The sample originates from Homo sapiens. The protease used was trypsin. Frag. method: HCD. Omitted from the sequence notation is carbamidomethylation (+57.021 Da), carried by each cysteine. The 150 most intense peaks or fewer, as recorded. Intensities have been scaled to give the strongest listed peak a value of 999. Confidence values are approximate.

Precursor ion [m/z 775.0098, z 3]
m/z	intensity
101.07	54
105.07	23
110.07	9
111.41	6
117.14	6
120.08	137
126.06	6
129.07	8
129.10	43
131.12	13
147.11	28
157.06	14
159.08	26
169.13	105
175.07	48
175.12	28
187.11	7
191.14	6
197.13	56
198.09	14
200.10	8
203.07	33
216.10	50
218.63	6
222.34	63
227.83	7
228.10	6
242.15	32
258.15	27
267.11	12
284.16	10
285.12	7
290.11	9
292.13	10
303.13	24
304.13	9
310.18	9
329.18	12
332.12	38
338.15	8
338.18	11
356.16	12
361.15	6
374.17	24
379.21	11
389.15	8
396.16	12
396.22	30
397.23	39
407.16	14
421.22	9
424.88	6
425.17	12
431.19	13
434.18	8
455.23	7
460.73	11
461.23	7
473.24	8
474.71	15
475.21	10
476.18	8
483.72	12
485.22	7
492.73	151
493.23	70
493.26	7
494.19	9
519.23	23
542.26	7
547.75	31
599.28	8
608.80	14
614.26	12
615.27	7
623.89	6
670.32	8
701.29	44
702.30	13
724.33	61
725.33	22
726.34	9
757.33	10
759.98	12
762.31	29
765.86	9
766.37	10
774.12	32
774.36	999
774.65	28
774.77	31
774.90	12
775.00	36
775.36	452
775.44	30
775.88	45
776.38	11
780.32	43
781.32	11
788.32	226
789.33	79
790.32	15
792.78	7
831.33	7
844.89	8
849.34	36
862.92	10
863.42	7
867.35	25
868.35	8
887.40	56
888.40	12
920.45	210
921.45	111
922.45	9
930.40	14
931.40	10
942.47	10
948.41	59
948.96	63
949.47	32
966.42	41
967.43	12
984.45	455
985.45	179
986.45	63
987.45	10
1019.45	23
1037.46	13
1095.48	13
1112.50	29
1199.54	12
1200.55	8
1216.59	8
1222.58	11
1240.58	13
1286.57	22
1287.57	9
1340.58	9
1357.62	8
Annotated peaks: 175.12 y1, 338.18 y2, 485.22 y3, 614.26 y4, 701.29 y5, 788.32 y6, 887.40 y7, 984.45 y8, 492.73 y8++, 1112.50 y9, 1199.54 y10, 1286.57 y11, 1357.62 y12, 203.07 b2, 407.16 b4, 494.19 b5, 780.32 b8, 867.35 b9, 966.42 b10, 1037.46 b11, 421.22 y3-CH4SO, 724.33 y6-CH4SO, 920.45 y8-CH4SO, 460.73 y8-CH4SO++, 1095.48 y9-NH3, 547.75 y9-H2O++, 1222.58 y11-CH4SO, 1340.58 y12-NH3, 332.12 b3-H2O, 389.15 b4-H2O, 476.18 b5-H2O, 762.31 b8-H2O, 849.34 b9-H2O, 948.41 b10-H2O, 1019.45 b11-H2O, 175.07 a2, 159.08 AS internal, 169.13 PV-CO internal, 187.11 SV internal, 197.13 PV internal, 198.09 SQ-H2O internal, 200.10 QA internal, 216.10 SQ internal, 258.15 ASV internal, 284.16 PVS internal, 285.12 SSQ-H2O internal, 292.13 SFG internal, 303.13 SSQ internal, 329.18 ASVA internal, 374.17 SSQA internal, 101.07 Q immonium, 120.08 F immonium, 304.13 SSQ internal isotope, 461.23 y8-CH4SO++ isotope, 493.23 y8++ isotope, 702.30 y5 isotope, 725.33 y6-CH4SO isotope, 781.32 b8 isotope, 789.33 y6 isotope, 868.35 b9 isotope, 888.40 y7 isotope, 921.45 y8-CH4SO isotope, 922.45 y8-CH4SO 2nd isotope, 967.43 b10 isotope, 985.45 y8 isotope, 986.45 y8 2nd isotope, 987.45 y8 3rd isotope, 1200.55 y10 isotope, 1287.57 y11 isotope
Best hit: DSFGSSQASVASSQPVSSEM[Oxidation]YR (confidence 99%)
Chemical formula: C95H147N27O39S
Calculated monoisotopic mass: 2322.0070 Da
Error: +0.2 ppm
Source protein: Disabled homolog 2 (DAB2, P98082)